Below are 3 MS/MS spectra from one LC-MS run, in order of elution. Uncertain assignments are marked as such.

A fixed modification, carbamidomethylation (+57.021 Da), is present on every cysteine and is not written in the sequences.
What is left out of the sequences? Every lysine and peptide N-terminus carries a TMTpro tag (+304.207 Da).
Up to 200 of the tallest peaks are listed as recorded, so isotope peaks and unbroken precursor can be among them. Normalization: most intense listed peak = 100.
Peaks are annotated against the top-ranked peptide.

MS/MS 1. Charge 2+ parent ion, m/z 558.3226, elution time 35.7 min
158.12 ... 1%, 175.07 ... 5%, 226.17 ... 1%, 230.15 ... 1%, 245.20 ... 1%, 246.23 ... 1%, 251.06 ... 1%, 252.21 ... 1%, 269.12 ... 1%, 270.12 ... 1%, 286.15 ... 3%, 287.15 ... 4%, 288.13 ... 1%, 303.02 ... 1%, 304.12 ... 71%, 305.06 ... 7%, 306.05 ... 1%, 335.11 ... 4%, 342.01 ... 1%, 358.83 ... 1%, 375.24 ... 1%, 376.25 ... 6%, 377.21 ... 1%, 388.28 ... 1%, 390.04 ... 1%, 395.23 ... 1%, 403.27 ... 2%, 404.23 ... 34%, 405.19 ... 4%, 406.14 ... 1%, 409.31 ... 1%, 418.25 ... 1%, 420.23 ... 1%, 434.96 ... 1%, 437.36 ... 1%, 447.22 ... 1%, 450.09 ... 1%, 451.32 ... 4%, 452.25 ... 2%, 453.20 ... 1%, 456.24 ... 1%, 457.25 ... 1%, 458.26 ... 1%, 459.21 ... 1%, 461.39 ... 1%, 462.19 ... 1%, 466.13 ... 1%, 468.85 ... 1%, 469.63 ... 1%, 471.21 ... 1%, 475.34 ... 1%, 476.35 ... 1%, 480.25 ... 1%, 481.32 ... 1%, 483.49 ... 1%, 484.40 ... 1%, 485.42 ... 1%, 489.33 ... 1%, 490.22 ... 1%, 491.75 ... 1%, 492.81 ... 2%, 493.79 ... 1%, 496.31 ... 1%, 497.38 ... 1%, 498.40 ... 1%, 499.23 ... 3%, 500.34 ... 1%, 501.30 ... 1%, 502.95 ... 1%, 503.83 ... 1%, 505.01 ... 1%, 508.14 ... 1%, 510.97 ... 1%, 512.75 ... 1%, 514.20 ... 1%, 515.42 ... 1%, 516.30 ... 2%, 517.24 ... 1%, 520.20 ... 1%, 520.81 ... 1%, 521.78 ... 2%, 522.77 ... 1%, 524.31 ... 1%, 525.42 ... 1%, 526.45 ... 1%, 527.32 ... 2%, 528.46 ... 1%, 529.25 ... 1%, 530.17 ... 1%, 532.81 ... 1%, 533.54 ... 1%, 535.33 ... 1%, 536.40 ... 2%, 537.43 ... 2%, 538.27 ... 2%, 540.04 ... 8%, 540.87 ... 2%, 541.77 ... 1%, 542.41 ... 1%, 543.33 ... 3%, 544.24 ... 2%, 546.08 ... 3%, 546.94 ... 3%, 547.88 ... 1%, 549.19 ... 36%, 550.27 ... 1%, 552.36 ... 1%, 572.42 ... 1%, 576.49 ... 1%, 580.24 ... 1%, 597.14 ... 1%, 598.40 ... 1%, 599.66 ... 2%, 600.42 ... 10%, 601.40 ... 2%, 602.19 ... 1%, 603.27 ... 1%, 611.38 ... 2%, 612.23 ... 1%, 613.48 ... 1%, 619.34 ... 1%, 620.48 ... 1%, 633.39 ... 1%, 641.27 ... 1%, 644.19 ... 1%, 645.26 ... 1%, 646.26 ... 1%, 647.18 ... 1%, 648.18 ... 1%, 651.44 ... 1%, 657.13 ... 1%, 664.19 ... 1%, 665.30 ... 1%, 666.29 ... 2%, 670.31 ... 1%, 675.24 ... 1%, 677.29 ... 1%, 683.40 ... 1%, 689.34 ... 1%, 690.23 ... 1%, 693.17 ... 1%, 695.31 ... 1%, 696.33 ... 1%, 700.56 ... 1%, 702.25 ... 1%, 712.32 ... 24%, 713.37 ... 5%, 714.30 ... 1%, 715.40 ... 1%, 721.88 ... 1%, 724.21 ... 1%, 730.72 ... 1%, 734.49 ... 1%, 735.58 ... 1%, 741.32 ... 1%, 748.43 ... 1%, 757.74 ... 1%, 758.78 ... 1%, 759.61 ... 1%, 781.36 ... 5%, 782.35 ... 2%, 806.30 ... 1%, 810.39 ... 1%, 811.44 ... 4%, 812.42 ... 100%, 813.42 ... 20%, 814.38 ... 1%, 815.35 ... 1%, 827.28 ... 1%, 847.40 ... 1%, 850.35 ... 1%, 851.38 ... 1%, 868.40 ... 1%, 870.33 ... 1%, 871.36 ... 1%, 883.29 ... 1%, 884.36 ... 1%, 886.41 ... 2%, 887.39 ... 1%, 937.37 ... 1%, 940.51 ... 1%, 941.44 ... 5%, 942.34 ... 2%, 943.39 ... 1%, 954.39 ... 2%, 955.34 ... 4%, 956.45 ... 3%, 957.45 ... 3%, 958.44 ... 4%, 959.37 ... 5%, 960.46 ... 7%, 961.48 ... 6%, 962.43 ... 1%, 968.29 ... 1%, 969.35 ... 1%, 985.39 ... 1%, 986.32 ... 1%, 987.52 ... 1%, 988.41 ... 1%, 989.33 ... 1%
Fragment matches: b5 (812.42), y2 (304.12), parent-H2O 2+ (549.19), b1 (404.23), y6 (712.32), b5 iso1 (813.42), b3 (600.42), a1 (376.25), b6 (941.44), y1 (175.07), y6 iso1 (713.37), b1 iso1 (405.19), y2-NH3 (287.15), y4-NH3 (499.23), y2-H2O (286.15), y4 (516.30), b3 iso1 (601.40), b6 iso1 (942.34), y4-NH3 iso1 (500.34), y4 iso1 (517.24)
Best match: VPVPDER (40%)

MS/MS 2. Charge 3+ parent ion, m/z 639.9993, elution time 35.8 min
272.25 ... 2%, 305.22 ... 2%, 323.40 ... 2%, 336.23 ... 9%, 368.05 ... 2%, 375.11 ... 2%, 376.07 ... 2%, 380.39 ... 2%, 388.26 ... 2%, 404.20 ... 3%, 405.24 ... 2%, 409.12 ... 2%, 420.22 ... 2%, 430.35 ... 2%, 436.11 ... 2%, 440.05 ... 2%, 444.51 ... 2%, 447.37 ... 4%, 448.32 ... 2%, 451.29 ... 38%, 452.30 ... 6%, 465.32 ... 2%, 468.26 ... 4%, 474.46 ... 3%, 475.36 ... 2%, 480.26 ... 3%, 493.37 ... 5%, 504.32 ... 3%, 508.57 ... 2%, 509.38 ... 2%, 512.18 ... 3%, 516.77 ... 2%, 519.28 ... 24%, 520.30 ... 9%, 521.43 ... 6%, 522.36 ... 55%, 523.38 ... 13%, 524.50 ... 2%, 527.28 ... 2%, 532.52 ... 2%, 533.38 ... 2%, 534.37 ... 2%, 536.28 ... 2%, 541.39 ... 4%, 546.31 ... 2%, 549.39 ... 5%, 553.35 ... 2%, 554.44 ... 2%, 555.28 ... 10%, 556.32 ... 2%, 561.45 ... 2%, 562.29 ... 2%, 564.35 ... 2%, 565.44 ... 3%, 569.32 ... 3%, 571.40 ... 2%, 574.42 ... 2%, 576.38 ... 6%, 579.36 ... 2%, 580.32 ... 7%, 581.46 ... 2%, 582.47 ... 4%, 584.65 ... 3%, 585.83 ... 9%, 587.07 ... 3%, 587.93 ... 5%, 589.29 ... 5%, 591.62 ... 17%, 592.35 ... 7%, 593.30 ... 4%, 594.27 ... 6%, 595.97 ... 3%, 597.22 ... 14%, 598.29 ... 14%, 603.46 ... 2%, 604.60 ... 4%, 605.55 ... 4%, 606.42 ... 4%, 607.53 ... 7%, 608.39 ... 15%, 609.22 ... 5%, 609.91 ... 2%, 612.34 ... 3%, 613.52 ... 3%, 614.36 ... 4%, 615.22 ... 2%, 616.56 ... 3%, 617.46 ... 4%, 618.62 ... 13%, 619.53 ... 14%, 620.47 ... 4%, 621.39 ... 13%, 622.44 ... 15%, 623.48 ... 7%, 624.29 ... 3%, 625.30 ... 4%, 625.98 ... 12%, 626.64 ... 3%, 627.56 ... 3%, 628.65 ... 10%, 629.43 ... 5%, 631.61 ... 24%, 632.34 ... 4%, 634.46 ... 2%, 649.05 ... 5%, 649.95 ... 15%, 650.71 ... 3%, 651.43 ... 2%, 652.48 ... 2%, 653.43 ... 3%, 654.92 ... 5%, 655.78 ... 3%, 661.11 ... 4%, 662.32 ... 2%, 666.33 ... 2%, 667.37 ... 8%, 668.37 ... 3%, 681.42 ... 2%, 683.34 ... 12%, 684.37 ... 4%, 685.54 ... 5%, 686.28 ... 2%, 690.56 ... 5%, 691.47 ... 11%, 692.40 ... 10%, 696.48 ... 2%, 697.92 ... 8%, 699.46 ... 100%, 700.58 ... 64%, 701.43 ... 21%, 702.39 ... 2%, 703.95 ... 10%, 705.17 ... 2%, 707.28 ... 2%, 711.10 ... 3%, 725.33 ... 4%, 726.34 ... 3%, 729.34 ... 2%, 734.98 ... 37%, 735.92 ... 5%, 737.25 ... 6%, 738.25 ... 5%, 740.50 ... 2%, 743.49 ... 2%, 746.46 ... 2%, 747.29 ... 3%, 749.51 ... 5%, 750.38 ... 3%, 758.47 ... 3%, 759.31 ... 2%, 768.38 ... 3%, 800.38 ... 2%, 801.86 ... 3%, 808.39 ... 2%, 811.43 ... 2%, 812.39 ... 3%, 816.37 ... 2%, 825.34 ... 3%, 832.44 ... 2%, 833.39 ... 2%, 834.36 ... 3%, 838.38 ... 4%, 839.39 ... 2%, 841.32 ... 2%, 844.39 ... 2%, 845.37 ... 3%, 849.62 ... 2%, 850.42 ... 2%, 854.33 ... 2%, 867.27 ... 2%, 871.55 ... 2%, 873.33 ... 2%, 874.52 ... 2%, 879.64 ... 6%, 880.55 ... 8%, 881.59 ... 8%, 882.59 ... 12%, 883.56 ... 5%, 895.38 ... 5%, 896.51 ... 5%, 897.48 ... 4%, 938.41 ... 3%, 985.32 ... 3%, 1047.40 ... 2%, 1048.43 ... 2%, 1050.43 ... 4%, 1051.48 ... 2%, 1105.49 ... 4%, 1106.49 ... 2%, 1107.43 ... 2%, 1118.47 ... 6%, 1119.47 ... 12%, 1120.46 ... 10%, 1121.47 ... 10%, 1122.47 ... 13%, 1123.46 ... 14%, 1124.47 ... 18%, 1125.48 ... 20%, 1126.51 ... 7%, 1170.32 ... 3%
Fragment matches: nothing assigned
Best match: unassigned

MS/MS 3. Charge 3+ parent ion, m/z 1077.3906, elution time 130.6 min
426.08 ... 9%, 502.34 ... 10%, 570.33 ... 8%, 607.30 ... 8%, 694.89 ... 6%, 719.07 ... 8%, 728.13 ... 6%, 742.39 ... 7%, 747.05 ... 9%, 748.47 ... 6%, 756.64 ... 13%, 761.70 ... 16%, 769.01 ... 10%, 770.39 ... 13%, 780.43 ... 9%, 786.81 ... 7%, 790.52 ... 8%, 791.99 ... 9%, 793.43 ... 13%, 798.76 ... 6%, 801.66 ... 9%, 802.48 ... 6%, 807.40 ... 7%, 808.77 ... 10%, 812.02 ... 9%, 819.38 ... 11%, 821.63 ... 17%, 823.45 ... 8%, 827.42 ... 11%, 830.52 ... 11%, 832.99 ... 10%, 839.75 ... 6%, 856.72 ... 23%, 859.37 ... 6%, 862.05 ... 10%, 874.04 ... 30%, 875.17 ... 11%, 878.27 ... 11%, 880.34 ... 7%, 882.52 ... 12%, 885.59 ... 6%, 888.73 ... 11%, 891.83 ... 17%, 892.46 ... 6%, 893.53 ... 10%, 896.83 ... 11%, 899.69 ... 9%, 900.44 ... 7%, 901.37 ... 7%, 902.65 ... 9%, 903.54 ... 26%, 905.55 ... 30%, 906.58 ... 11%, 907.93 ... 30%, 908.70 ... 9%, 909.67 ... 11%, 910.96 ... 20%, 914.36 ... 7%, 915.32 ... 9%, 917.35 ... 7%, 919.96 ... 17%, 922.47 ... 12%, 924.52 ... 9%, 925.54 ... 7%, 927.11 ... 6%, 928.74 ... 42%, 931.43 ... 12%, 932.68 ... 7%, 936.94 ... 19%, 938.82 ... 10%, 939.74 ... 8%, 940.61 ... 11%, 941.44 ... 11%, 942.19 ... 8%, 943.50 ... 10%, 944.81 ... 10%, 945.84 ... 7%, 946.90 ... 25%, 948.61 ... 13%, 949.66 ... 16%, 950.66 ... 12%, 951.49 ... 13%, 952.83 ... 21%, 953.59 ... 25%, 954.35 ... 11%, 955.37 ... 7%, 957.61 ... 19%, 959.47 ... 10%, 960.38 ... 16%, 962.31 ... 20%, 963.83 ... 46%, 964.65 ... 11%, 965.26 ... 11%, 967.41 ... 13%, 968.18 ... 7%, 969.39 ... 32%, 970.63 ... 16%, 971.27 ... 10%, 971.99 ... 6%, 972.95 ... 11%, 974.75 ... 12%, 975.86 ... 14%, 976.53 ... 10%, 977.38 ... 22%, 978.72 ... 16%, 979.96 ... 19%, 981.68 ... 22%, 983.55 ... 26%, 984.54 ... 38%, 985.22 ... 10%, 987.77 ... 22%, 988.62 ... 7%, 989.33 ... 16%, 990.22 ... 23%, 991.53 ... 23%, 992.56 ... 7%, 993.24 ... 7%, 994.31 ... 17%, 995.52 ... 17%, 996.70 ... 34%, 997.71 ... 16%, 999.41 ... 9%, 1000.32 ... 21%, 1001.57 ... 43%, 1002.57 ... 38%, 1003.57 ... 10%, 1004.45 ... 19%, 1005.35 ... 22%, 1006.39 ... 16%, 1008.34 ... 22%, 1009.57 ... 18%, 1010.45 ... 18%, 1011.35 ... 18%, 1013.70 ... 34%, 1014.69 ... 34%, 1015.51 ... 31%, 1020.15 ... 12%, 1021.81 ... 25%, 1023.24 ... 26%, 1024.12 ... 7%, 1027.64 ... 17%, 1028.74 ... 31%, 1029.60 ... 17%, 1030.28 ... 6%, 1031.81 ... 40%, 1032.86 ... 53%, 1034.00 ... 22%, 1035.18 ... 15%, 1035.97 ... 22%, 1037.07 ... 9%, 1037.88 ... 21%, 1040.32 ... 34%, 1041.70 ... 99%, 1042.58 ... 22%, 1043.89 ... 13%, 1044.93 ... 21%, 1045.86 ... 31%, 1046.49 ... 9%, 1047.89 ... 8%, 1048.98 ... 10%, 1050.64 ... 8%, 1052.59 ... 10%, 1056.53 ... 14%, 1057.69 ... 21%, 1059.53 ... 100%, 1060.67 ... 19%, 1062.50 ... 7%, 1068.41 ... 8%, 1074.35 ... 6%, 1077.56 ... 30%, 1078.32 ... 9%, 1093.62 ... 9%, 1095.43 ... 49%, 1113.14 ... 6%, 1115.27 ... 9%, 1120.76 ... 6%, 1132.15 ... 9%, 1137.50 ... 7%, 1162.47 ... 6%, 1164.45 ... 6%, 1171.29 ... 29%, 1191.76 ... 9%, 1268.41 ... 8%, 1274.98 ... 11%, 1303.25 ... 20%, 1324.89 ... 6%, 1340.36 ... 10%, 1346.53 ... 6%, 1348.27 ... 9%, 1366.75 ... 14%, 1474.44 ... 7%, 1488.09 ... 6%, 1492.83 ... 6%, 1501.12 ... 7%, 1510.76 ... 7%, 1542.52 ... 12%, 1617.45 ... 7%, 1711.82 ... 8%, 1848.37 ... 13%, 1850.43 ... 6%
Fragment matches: nothing assigned
Best match: unidentified

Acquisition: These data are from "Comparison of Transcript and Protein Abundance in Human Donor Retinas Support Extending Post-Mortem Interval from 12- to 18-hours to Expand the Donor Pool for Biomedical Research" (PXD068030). The specimen is from Homo sapiens. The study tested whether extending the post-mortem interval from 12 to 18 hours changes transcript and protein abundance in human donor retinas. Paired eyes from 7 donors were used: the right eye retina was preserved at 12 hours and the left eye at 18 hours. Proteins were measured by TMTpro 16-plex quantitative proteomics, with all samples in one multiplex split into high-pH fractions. The digest was prepared with trypsin. Data were collected with CID fragmentation on Orbitrap Eclipse. Low-resolution MS/MS; allow 0.5 m/z on fragment masses.